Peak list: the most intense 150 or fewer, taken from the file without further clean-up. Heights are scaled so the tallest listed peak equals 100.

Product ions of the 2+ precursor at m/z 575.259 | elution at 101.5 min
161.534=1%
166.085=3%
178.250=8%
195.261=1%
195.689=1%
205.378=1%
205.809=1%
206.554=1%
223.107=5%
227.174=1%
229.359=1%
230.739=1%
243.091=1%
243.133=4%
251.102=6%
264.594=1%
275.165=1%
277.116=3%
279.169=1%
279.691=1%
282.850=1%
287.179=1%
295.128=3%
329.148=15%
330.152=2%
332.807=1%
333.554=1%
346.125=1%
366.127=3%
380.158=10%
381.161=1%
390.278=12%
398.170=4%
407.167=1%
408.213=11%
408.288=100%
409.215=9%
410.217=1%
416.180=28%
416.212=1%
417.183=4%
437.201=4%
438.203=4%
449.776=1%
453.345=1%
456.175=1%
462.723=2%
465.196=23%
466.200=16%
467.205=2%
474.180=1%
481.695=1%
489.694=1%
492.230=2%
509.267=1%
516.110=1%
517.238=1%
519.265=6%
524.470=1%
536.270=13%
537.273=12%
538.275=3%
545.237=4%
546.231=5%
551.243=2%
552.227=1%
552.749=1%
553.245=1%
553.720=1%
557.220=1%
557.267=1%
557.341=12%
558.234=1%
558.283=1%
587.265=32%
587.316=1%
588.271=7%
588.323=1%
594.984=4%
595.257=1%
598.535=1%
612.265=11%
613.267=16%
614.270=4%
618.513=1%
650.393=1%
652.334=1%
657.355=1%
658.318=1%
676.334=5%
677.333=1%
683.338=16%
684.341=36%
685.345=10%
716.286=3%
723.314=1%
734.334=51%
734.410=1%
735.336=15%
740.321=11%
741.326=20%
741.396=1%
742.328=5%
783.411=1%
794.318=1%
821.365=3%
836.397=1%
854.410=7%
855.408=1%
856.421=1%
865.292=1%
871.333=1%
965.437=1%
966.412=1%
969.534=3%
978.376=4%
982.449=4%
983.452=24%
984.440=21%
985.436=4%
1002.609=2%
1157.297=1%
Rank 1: DETQIFSYF
Chance of being right: 99%
Could also be: none found
Mods: none | Formula: C54H72N10O18 | Calculated mass: 1148.5026 Da | Matched intensity: 25% | Cleavages seen: 6 of 8 | Residues whose order the peaks leave open: D1-T3
Matched peaks: 166.085 is y1, 329.148 is y2, 330.152 is y2 isotope, 346.125 is b3, 398.170 is y3-H2O, 416.180 is y3, 417.183 is y3 isotope, 456.175 is b4-H2O, 474.180 is b4, 545.237 is y4-H2O, 587.265 is b5, 588.271 is b5 isotope, 658.318 is y5-H2O, 676.334 is y5, 677.333 is y5 isotope, 734.334 is b6, 735.336 is b6 isotope, 821.365 is b7, 966.412 is b8-H2O
Looks chimeric with: SYDVFQLEF (2+), giving 251.102 is b2, 295.128 is y2, 366.127 is b3, 408.213 is y3, 465.196 is b4, 536.270 is y4, 612.265 is b5, 683.338 is y5, 740.321 is b6, 982.449 is b8

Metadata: Sample source (organism): Homo sapiens. The sample: material: CD34-enriched hematopoietic progenitor cells from mobilized blood; clinical group: benign (no hematological malignancy); extract: HLA class I peptides (W6/32 immunoaffinity); method: nano-LC-MS/MS, Orbitrap Fusion Lumos, CID, positive. The workflow contained no protease digestion step. Fragment ions were generated by CID.